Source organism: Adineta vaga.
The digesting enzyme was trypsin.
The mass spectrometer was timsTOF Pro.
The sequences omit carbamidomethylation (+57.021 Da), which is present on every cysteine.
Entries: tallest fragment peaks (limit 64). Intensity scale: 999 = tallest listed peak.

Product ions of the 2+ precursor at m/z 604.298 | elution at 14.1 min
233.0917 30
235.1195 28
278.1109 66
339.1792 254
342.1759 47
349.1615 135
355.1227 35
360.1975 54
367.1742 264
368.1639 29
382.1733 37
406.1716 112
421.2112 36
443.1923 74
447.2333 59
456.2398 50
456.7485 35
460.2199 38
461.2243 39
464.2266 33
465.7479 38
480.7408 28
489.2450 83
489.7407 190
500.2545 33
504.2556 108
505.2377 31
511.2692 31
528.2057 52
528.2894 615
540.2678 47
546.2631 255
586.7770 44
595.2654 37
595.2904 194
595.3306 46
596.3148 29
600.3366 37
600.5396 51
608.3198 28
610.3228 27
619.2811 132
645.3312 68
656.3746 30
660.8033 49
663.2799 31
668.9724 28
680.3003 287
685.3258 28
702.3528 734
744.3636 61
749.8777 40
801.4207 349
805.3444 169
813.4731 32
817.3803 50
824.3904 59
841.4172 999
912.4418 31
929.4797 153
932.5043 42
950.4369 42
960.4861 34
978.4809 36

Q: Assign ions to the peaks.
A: 841.4172 is y7+; 528.2894 is y4+; 680.3003 is b7+; 367.1742 is b4+; 339.1792 is a4+; 595.2904 is precursor-H2O++; 489.7407 is y8++; 349.1615 is b4-H2O+; 744.3636 is y6+; 824.3904 is y7-NH3+; 540.2678 is y9++; 421.2112 is y7++; 978.4809 is y8+; 464.2266 is b5+; 511.2692 is y4-NH3+; 235.1195 is internal-HP; 480.7408 is y8-H2O++

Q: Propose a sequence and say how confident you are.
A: GATHPTDPQQR
Est. probability: 0.99
Alternatives: none

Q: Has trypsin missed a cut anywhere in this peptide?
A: No missed cleavages.